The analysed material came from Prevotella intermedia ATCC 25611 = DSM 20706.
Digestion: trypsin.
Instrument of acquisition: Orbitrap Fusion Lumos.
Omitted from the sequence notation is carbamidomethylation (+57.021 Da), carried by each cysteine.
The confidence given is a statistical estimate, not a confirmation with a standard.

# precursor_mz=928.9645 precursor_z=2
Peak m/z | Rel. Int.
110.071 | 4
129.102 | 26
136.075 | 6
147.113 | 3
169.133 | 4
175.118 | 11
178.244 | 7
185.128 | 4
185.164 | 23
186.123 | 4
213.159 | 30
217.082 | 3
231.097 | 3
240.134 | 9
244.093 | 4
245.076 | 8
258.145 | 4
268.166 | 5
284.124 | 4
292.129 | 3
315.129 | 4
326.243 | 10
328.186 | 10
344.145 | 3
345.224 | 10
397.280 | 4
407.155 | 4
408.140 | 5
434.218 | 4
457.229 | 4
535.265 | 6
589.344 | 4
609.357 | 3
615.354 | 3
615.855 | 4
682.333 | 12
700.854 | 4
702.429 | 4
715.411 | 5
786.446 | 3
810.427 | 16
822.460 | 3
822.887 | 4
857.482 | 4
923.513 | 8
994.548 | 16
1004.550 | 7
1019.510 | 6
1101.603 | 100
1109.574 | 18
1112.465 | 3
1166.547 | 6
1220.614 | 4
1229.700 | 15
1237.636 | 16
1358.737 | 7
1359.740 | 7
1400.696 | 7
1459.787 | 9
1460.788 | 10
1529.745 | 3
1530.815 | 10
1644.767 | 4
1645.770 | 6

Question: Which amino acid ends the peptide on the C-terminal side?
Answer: R, that is, arginine.

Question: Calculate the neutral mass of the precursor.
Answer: Neutral mass: 1855.914 Da; formula: (m/z − 1.00728) × 2.

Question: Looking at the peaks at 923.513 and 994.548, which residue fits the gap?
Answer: Observed difference: 71.035. Matching residue: alanine (A). Residue mass: 71.037.

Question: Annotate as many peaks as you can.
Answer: 213.159 -> b2+, 185.164 -> a2+, 1109.574 -> y9+, 1237.636 -> y10+, 810.427 -> y6+, 994.548 -> y8+, 682.333 -> y5+, 175.118 -> y1+, 328.186 -> b3+, 923.513 -> y7+, 1400.696 -> y11+, 136.075 -> Y immonium, 1645.770 -> y13+ isotope, 535.265 -> y4+, 408.140 -> internal DEY, 457.229 -> b4+, 822.887 -> y13++, 434.218 -> y3+, 1644.767 -> y13+, 407.155 -> internal YQD, 700.854 -> y11++, 315.129 -> internal QDA, 1220.614 -> y10-NH3+, 1529.745 -> y12+, 344.145 -> internal VDE

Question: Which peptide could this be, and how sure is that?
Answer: LVDEYQDAIKFTMQR (99%)
Likely interfering peptide: VLIATEKPFAAAAVEGIR/2 at m/z 928.54, with 326.243 -> b3+, 345.224 -> y3+, 397.280 -> b4+, 715.411 -> y7+, 786.446 -> y8+, 857.482 -> y9+, 1004.550 -> y10+, 1101.603 -> y11+, 1229.700 -> y12+, 1358.737 -> y13+, 1459.787 -> y14+